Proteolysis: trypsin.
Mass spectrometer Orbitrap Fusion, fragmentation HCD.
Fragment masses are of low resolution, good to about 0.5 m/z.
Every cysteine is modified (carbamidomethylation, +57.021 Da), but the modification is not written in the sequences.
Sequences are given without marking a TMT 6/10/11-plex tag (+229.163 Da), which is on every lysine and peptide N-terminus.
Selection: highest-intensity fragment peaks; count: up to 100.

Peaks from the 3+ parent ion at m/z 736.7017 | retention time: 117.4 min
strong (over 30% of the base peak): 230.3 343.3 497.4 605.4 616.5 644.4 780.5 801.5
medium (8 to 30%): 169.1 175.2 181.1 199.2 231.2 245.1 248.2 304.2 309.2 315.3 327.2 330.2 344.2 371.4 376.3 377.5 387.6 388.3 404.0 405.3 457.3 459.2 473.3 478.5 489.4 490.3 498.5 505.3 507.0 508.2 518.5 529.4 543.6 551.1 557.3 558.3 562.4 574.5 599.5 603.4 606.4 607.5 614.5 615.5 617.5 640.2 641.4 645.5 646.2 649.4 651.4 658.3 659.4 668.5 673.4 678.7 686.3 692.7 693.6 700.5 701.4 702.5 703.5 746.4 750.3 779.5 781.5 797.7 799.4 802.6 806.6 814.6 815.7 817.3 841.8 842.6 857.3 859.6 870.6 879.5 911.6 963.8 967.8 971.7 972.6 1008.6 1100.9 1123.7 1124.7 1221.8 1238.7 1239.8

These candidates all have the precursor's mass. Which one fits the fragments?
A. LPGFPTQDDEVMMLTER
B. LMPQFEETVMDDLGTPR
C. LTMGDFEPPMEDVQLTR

Result: A, LPGFPTQDDEVMMLTER. The b and y ion matches total 15 for A, 7 for B and 4 for C.

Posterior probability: 99%
Labelled peaks: 644.4 = b4, 343.3 = b1, 616.5 = a4, 497.4 = b3, 780.5 = y6, 645.5 = b4 M+1, 879.5 = y7, 1238.7 = y10, 649.4 = y5, 175.2 = y1, 814.6 = a6, 842.6 = b6, 498.5 = b3 M+1, 781.5 = y6 M+1, 405.3 = y3, 1008.6 = y8, 304.2 = y2, 1239.8 = y10 M+1, 543.6 = b8^2, 562.4 = y9^2